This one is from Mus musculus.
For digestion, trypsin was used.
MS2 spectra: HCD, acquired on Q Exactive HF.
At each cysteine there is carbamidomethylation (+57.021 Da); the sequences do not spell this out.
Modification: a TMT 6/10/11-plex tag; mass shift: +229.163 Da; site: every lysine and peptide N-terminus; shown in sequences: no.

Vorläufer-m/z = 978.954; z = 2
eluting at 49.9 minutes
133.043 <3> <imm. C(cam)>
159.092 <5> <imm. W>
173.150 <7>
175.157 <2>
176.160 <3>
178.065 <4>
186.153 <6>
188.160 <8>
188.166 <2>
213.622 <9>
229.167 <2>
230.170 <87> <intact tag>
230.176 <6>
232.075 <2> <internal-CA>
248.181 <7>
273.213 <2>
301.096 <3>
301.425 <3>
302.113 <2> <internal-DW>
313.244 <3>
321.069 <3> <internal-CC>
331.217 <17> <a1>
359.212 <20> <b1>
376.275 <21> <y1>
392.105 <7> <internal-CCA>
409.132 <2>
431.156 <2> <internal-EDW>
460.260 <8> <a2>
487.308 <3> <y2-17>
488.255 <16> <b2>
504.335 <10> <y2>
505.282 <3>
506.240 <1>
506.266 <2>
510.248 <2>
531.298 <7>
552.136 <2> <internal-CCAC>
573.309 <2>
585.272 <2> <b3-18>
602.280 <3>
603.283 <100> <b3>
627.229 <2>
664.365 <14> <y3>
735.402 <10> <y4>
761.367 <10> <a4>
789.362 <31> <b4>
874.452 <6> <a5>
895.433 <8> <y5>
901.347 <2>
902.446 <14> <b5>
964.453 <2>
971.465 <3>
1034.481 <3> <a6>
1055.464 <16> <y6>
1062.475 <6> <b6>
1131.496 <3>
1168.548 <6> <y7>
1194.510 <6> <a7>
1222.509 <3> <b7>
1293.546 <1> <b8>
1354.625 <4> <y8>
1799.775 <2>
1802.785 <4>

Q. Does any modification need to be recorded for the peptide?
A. No, none to report.

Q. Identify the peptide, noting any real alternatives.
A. EEDWICCACQK
Certainty: confident